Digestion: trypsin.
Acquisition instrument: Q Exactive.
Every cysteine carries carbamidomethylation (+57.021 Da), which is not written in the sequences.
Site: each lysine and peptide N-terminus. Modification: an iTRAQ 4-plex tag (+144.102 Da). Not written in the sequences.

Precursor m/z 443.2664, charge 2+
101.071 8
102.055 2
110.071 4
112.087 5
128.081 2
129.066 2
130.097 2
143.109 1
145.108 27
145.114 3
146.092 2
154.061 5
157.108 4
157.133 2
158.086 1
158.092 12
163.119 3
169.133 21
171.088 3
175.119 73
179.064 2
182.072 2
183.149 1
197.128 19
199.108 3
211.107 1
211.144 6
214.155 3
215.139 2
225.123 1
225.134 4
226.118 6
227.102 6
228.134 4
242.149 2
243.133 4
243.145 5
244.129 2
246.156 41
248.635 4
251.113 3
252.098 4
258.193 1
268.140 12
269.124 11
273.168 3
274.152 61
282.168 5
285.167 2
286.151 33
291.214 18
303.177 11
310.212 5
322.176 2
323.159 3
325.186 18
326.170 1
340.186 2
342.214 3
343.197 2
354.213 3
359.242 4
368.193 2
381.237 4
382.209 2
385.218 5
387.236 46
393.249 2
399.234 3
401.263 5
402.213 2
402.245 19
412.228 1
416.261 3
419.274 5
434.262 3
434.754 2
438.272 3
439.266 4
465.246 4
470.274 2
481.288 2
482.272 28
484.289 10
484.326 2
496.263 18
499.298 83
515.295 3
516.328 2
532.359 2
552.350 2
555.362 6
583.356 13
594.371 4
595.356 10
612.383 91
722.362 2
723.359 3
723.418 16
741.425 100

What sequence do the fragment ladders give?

The neutral mass is 884.518 Da for the 2+ precursor at m/z 443.2664.

y ladder as read from the C-terminus, with water plus a proton (19.018) as the base:
y1 175.119: +156.101 = R
y2 246.156: +71.037 = A
y3 303.177: +57.021 = G
y4 416.261: +113.084 = L/I
y6 612.383: +196.122 = a gap that fits P + V (order open)
Last y ion to MH+: 273.14 = E with the terminal +144.10

In the b series, reading runs from the N-terminus and begins at a proton (1.007):
b1 274.152: +273.145 = E with the terminal +144.10
b3 470.274: +196.122 = a gap that fits P + V (order open)
b4 583.356: +113.082 = L/I
Going from the last b ion to the whole peptide (MH+ minus water): 284.16 = a gap that fits Q + R (order open)

Result: E[gap 196.122]LGAR, incomplete where a mass is shown. I and L are not distinguished.

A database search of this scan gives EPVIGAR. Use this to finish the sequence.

PV weighs 196.121, for the gap of 196.122.
Peptide mass: 884.520 Da (calculated).

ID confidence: 0.98
Fragment assignments:
175.119 → y1
246.156 → y2
303.177 → y3
416.261 → y4
612.383 → y6
274.152 → b1
470.274 → b3
583.356 → b4
157.108 → y1-H2O
158.092 → y1-NH3
285.167 → y3-H2O
286.151 → y3-NH3
399.234 → y4-NH3
595.356 → y6-NH3
555.362 → a4
434.262 → parent-H2O++
434.754 → parent-NH3++
242.149 → internal IGA
310.212 → internal PVI
438.272 → internal PVIGA
102.055 → imm E
112.087 → imm R-NH3
145.108 → tag ion